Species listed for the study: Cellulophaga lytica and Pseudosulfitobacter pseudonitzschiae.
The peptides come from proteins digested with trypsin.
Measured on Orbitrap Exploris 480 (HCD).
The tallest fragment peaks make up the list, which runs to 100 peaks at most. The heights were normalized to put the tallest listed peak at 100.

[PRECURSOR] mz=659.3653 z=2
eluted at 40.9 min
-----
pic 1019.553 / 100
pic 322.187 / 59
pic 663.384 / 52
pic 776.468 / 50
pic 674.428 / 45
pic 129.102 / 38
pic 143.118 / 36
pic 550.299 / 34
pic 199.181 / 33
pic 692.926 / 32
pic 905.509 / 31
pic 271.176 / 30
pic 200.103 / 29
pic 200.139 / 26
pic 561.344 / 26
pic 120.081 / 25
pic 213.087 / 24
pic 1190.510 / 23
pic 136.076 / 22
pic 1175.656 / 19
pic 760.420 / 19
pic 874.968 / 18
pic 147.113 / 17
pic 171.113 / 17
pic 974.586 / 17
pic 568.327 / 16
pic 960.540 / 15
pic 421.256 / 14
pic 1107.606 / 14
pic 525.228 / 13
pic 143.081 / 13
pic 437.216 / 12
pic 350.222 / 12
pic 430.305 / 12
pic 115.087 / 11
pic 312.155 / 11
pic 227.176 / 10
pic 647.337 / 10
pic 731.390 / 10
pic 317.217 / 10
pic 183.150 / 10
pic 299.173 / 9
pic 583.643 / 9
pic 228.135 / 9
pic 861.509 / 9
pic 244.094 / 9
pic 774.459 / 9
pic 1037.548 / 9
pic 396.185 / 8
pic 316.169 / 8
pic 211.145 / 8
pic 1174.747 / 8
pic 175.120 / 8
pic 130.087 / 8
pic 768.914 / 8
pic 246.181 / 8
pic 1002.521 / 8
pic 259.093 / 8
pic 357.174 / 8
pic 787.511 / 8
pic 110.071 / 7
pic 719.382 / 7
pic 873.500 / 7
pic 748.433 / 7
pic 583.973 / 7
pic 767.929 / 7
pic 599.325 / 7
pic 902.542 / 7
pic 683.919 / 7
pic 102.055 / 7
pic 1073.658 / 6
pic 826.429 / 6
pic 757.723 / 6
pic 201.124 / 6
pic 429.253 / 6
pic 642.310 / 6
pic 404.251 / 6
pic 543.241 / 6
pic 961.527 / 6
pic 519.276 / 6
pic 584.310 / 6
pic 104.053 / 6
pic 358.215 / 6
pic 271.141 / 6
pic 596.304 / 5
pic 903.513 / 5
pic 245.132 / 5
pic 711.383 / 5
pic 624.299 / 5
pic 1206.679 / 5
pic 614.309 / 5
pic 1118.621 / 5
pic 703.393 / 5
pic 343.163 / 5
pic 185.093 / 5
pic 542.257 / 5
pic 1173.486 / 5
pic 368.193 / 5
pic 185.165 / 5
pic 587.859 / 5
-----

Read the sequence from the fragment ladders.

A neutral mass of 1316.716 Da follows from the precursor at m/z 659.3653 with charge 2+.

y-ion ladder, read starting at the C-terminus, from H2O plus a proton (19.018):
y1 175.120: +156.102 = R
y2 322.187: +147.067 = F
y3 437.216: +115.029 = D
y4 550.299: +113.083 = L/I
y5 663.384: +113.085 = L/I
y6 776.468: +113.084 = L/I
y7 905.509: +129.041 = E
y8 1019.553: +114.044 = N
y9 1118.621: +99.068 = V
What is left from the last y ion to MH+: 199.10 = a gap that could be A + Q

Beginning at a proton (1.007), read the b ions from the N-terminus:
b2 143.081: +142.074 = tentatively A + A
b3 200.103: +57.022 = G
b4 299.173: +99.070 = V
b6 542.257: +243.084 = a gap that could be D + Q, or E + N, or G + W

Combined: <142.074>GVNELLLDFR. These steps give only the mass of each gap. Each L may be isoleucine.

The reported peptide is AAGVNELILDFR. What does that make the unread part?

142.074: AA, 142.074 by calculation
Calculated mass 1316.709 Da; observed 1316.716 Da.

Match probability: 99%
Fragment matches: 102.06: imm. E; 115.09: a2; 120.08: imm. F; 143.08: b2; 175.12: y1; 200.10: b3; 228.14: internal AGV; 271.14: internal GVN; 271.18: a4; 299.17: b4; 322.19: y2; 343.16: internal VNE; 396.19: b5-NH3; 437.22: y3; 525.23: b6-NH3; 542.26: b6; 550.30: y4; 663.38: y5; 776.47: y6; 905.51: y7; 1002.52: y8-NH3; 1019.55: y8; 1118.62: y9
Further peaks fit a co-eluting peptide: VIHAFYNDDDILMLAVK [z=3] - 147.11: y1; 246.18: y2; 317.22: y3; 350.22: b3; 421.26: b4; 430.31: y4; 561.34: y5; 568.33: b5; 674.43: y6; 731.39: b6; 787.51: y7; 902.54: y8; 1190.51: b10